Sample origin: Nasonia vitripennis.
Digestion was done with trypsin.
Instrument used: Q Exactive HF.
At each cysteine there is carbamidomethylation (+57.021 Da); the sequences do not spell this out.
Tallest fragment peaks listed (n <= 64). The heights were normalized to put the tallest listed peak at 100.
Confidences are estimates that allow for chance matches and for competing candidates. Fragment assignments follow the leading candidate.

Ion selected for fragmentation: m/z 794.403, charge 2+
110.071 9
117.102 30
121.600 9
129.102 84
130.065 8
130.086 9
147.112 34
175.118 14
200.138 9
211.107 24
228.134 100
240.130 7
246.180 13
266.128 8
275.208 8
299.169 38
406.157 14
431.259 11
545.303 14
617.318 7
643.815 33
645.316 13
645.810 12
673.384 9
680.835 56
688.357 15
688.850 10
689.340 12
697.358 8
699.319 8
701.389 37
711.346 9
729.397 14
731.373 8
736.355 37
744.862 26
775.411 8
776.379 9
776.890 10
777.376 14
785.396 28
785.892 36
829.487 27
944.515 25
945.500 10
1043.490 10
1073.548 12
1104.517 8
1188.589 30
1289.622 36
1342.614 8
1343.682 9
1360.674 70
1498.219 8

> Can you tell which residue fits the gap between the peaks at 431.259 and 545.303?
Delta = 114.044; match: asparagine (N) (residue mass 114.043).

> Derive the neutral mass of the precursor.
Neutral mass: 1586.791 Da; formula: (m/z − 1.00728) × 2.

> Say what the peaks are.
228.13 is b2 | 129.10 is y1-18 | 1360.67 is y13 | 680.84 is y13^2 | 299.17 is b3 | 736.36 is y14-17^2 | 701.39 is y7 | 1289.62 is y12 | 785.89 is precursor-17^2 | 147.11 is y1 | 1188.59 is y11 | 785.40 is precursor-18^2 | 829.49 is y8 | 744.86 is y14^2 | 944.52 is y9 | 211.11 is b2-17 | 545.30 is y5 | 246.18 is y2 | 645.32 is y12^2 | 1073.55 is y10 | 431.26 is y4 | 1043.49 is b10 | 200.14 is a2 | 130.09 is y1-17 | 1342.61 is b13

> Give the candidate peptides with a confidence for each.
* VQATDEDKGVNGQVK | 0.99

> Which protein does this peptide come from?
Neural-cadherin (A0A7M7QQV3), residues 967 to 981; it is shared, with other genes numbering 2.

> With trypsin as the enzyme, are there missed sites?
Missed cleavages: 1; C-terminal to K8.

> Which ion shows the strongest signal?
Assignment for m/z 228.134: b2, i.e. the first 2 residues (VQ), charge 1+.

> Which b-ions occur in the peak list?
b2, b3, b10 and b13.